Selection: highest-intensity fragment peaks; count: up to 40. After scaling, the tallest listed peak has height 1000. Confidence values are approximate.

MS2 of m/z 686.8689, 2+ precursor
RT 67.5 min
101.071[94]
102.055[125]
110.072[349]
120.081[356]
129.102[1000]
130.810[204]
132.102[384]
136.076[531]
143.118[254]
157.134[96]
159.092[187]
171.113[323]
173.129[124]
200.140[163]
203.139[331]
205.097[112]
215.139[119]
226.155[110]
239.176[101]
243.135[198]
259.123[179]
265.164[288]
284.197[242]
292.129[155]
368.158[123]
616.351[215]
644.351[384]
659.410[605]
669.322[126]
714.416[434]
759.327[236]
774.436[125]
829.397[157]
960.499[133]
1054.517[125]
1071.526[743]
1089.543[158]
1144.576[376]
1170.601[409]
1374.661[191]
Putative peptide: GLLEDAETKNVAL
How sure: 99%
Next best: nothing close
Modified residues: none
Molecular formula: C59H101N15O22
Calculated monoisotopic mass: 1371.7246 Da
Precursor error: -1.0 ppm
Explained intensity: 32%
Bond coverage: 8 of 12
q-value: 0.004
Source protein: Formin-like protein 3 (FMNL3, Q8IVF7)
Position in protein: 383-395
Order taken from the database: G1-L2, D5-A6, E7-T8, K9-N10
Peak identities:
101.071[94] = ?
102.055[125] = Imm-E
110.072[349] = ?
120.081[356] = ?
129.102[1000] = ?
130.810[204] = ?
132.102[384] = y1+
136.076[531] = ?
143.118[254] = a2+
157.134[96] = ?
159.092[187] = ?
171.113[323] = b2+
173.129[124] = ?
200.140[163] = ?
203.139[331] = y2+
205.097[112] = ?
215.139[119] = ?
226.155[110] = ?
239.176[101] = ?
243.135[198] = ?
259.123[179] = ?
265.164[288] = ?
284.197[242] = b3+
292.129[155] = ?
368.158[123] = ?
616.351[215] = ?
644.351[384] = ?
659.410[605] = ?
669.322[126] = ?
714.416[434] = ?
759.327[236] = ?
774.436[125] = y7+
829.397[157] = b8+
960.499[133] = y9+
1054.517[125] = ?
1071.526[743] = b10+
1089.543[158] = y10+
1144.576[376] = ?
1170.601[409] = b11+
1374.661[191] = ?

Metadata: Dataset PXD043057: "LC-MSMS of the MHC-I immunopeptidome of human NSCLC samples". Taxon: Homo sapiens. Conditions of this sample: material: lung tumor tissue; clinical group: non-small cell lung carcinoma; extract: MHC class I immunoprecipitation (W6/32), eluted peptides. The experiment did not involve protease digestion of the sample. MS/MS acquired on orbitrap.